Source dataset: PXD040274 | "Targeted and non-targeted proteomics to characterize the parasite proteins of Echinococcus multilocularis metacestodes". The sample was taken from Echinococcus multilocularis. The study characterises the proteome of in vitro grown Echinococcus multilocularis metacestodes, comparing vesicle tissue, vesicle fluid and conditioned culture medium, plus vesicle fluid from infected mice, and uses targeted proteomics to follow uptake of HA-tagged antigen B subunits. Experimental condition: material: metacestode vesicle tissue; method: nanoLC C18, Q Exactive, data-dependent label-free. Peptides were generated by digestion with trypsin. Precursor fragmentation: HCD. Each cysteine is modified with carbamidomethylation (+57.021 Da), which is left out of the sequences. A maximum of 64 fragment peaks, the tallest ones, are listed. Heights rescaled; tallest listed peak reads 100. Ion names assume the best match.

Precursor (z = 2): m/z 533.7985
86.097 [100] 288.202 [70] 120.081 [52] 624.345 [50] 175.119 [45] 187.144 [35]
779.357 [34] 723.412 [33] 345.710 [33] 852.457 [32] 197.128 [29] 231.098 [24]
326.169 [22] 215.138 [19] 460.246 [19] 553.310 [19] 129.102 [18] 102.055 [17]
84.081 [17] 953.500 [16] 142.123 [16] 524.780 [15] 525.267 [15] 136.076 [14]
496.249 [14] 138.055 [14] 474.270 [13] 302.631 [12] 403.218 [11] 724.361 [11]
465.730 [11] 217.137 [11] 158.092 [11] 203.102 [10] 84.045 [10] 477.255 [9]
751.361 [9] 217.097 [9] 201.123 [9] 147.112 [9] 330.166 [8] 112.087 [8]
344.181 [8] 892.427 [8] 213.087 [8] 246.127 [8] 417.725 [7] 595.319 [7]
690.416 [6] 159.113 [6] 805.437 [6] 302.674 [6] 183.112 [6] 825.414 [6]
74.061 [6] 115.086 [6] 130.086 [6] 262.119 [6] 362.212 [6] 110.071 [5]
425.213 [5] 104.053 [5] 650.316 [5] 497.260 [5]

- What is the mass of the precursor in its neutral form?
  The m/z less the proton mass (1.00728), all multiplied by 2, is 1065.582 Da.

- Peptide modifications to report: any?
  Negative.

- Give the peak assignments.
  74.061 imm(T)
84.045 imm(E-H2O)
84.081 imm(K-NH3)
86.097 imm(L/I)
102.055 imm(E)
112.087 imm(R-NH3)
129.102 y1-H2O+
130.086 y1-NH3+
136.076 imm(Y)
147.112 y1+
187.144 a2+
197.128 b2-H2O+
215.138 b2+
326.169 b3-H2O+
330.166 internal TEV
344.181 b3+
362.212 y6++
417.725 y7-H2O++
477.255 y8++
553.310 y4+
624.345 y5+
723.412 y6+
852.457 y7+
953.500 y8+

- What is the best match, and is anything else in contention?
  ITEVASYRK
How sure: very strong
Alternative assignments: none close

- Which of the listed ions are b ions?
  b2 and b3.

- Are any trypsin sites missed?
  The number of missed sites is 1: after R8.

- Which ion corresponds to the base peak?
  mz=86.097; ion=imm(L/I); description=the immonium ion of leucine or isoleucine